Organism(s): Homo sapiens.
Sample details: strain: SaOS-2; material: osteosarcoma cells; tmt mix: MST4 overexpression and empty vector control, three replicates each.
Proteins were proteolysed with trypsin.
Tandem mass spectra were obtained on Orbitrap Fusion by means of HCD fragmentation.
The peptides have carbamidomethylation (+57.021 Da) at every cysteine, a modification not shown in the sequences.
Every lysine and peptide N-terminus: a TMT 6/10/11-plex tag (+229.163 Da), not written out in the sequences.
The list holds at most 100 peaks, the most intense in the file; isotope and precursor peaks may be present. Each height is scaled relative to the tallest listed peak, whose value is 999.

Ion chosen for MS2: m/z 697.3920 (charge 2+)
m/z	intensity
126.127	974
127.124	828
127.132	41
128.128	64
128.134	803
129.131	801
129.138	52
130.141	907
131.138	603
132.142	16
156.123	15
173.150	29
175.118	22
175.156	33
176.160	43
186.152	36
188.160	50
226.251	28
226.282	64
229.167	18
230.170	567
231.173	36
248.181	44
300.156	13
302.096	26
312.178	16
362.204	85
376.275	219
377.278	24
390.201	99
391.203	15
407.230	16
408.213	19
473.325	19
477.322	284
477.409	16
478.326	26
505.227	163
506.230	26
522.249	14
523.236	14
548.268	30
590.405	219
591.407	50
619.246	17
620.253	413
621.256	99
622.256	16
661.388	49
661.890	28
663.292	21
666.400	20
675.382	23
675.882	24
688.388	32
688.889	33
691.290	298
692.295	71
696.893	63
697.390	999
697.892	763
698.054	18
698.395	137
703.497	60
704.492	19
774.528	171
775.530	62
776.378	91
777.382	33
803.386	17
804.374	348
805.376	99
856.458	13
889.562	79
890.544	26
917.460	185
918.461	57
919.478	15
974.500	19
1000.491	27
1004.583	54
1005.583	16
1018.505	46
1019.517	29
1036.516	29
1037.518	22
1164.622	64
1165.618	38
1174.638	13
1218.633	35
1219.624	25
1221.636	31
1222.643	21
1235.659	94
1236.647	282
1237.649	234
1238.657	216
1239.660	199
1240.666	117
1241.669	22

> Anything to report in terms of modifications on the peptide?
No.

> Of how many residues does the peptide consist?
8 residues long.

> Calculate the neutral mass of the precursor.
Neutral mass: 1392.769 Da; formula: (m/z − 1.00728) × 2.

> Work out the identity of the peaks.
376.275: y1 +K
477.322: y2 +T
590.405: y3 +I
703.497: y4 +I
774.528: y5 +A
889.562: y6 +D
1004.583: y7 +D
390.201: b1 +C
505.227: b2 +D
620.253: b3 +D
691.290: b4 +A
804.374: b5 +I
917.460: b6 +I
1018.505: b7 +T
1000.491: b7-H2O
362.204: a1
663.292: a4
776.378: a5
688.388: precursor-H2O++
697.390: precursor++
300.156: internal DAI
302.096: internal DDA
230.170: cleaved tag
126.127: reporter
127.124: reporter
127.132: reporter
128.128: reporter
128.134: reporter
129.131: reporter
129.138: reporter
130.141: reporter
131.138: reporter
132.142: reporter isotope
231.173: cleaved tag isotope
377.278: y1 isotope
391.203: b1 isotope
478.326: y2 isotope
506.230: b2 isotope
591.407: y3 isotope
621.256: b3 isotope
622.256: b3 2nd isotope
688.889: precursor-H2O++ isotope
692.295: b4 isotope
697.892: precursor++ isotope
698.395: precursor++ 2nd isotope
775.530: y5 isotope
777.382: a5 isotope
805.376: b5 isotope
918.461: b6 isotope
1005.583: y7 isotope
1019.517: b7 isotope

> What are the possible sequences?
CDDAIITK
Est. probability: 0.99